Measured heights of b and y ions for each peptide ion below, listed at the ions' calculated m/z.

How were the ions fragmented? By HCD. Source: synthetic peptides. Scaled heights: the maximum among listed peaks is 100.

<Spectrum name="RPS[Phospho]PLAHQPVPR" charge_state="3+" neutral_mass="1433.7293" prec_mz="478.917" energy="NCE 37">
<mass>175.119 254.161 272.172 367.209 371.240 468.293 596.352 631.296 702.333 733.410 804.448 839.392</mass>
<I>21 42 25 3 2 100 15 9 19 7 6 3</I>
<ion>"y1" "b2" "y2" "y6²⁺" "y3" "y4" "y5" "b5" "b6" "y6" "y7" "b7"</ion>
</Spectrum>

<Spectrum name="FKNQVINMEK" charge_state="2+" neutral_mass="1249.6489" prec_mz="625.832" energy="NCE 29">
<mass>147.113 276.171 390.214 407.196 518.272 521.239 552.298 634.323 730.425 733.391 861.450 975.508 1104.551</mass>
<I>16 31 12 9 2 29 31 30 6 20 17 100 7</I>
<ion>"y1" "b2" "b3" "y3" "b4" "y4" "y9²⁺" "y5" "b6" "y6" "y7" "b8" "b9"</ion>
</Spectrum>

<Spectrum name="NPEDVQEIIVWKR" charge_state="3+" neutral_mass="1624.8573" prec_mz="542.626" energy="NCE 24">
<mass>175.119 212.103 294.684 303.214 341.146 351.227 407.769 456.173 472.290 489.293 536.319 555.241 585.853 588.362 643.367 683.299 701.446 707.888 756.414 812.342 814.530 925.426 943.572</mass>
<I>6 16 16 6 9 16 16 6 31 34 100 9 19 53 66 6 50 72 31 31 9 12 6</I>
<ion>"y1" "b2" "y4²⁺" "y2" "b3" "y5²⁺" "y6²⁺" "b4" "y7²⁺" "y3" "y8²⁺" "b5" "y9²⁺" "y4" "y10²⁺" "b6" "y5" "y11²⁺" "y12²⁺" "b7" "y6" "b8" "y7"</ion>
</Spectrum>

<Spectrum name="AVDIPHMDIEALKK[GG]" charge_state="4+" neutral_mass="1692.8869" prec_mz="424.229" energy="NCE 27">
<mass>171.113 251.671 286.140 287.190 389.251 399.224 432.564 440.205 470.259 502.335 508.601 573.372 599.816 633.336 648.342 702.414 704.884 762.398 815.499 879.403 930.525 992.487 1061.566 1121.530</mass>
<I>38 3 10 5 48 1 2 2 1 29 1 55 25 2 100 22 4 10 3 5 6 2 12 2</I>
<ion>"b2" "y3²⁺" "b3" "y4²⁺" "y2" "b4" "y10³⁺" "b8²⁺" "y11³⁺" "y3" "y12³⁺" "y4" "y9²⁺" "b6" "y10²⁺" "y5" "y11²⁺" "y12²⁺" "y6" "b8" "y7" "b9" "y8" "b10"</ion>
</Spectrum>

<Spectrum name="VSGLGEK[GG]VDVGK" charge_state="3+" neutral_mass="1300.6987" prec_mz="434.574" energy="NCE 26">
<mass>147.113 187.108 204.134 244.129 259.153 303.203 357.213 380.222 393.211 414.235 418.230 444.743 473.254 500.259 517.298 529.796 543.277 549.793 558.306 578.304 601.822 759.436 785.415 888.479 945.500 999.511</mass>
<I>6 25 28 3 1 27 2 8 1 1 26 6 39 2 23 25 2 3 43 1 100 9 4 4 19 4</I>
<ion>"y1" "b2" "y2" "b3" "y5²⁺" "y3" "b4" "y6²⁺" "b7²⁺" "b5" "y4" "y7²⁺" "y8²⁺" "b9²⁺" "y5" "y9²⁺" "b6" "b10²⁺" "y10²⁺" "b11²⁺" "y11²⁺" "y6" "b7" "y7" "y8" "b9"</ion>
</Spectrum>

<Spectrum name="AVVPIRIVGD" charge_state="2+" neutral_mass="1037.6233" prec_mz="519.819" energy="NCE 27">
<mass>134.045 171.113 191.066 270.181 290.135 318.713 385.232 434.766 559.320 636.419 672.404 749.503 769.457 848.572 868.525</mass>
<I>3 68 7 23 1 1 97 29 3 2 4 2 100 2 12</I>
<ion>"y1" "b2" "y2" "b3" "y3" "b6²⁺" "y7²⁺" "y8²⁺" "y5" "b6" "y6" "b7" "y7" "b8" "y8"</ion>
</Spectrum>

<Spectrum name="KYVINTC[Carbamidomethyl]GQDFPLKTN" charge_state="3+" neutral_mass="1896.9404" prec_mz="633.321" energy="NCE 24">
<mass>133.061 234.108 286.674 292.166 360.208 362.203 391.234 417.721 440.223 468.734 475.287 481.751 504.318 510.261 532.763 572.340 590.277 618.361 640.801 663.811 697.822 712.337 719.409 754.364 768.879 834.436 879.439 883.451 936.461 962.494 1019.516 1064.519 1179.546 1326.615</mass>
<I>9 11 32 3 15 12 14 2 1 3 6 2 21 2 4 100 29 7 5 6 3 3 25 2 1 18 9 6 5 2 4 3 15 3</I>
<ion>"y1" "y2" "y5²⁺" "b2" "y6²⁺" "y3" "b3" "y7²⁺" "b7²⁺" "b8²⁺" "y4" "y8²⁺" "b4" "y9²⁺" "b9²⁺" "y5" "y10²⁺" "b5" "y11²⁺" "b11²⁺" "y12²⁺" "b12²⁺" "y6" "y13²⁺" "b13²⁺" "y7" "b7" "b15²⁺" "b8" "y8" "y9" "b9" "y10" "b11"</ion>
</Spectrum>